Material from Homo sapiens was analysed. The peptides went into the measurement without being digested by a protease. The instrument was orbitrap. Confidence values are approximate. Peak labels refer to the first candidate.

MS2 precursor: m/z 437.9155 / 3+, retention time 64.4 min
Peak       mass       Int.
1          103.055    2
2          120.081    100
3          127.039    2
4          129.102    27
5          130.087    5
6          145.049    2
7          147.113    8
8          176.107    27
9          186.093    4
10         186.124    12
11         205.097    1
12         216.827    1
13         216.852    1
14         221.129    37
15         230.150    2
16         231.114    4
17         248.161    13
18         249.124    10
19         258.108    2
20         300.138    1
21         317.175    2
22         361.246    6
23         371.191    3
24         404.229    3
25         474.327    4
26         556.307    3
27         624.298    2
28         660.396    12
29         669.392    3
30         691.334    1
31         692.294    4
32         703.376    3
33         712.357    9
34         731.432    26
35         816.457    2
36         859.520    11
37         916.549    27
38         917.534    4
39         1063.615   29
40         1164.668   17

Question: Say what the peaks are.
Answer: imm(F) = 120.081 | y1-H2O = 129.102 | y1-NH3 = 130.087 | y1 = 147.113 | int. GK = 186.124 | int. FG = 205.097 | a2 = 221.129 | y2-H2O = 230.150 | b2-H2O = 231.114 | y2 = 248.161 | b2 = 249.124 | int. AGE = 258.108 | y3 = 361.246 | int. AGEI = 371.191 | int. FGKA = 404.229 | y4 = 474.327 | y6 = 660.396 | y7 = 731.432 | y8 = 859.520 | y9 = 916.549 | y10 = 1063.615 | y11 = 1164.668

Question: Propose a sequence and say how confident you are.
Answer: FTFGKAGEILTK [0.99]

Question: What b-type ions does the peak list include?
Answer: b2.

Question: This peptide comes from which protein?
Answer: ATP-dependent translocase ABCB1 (ABCB1, P08183), residues 775 to 786.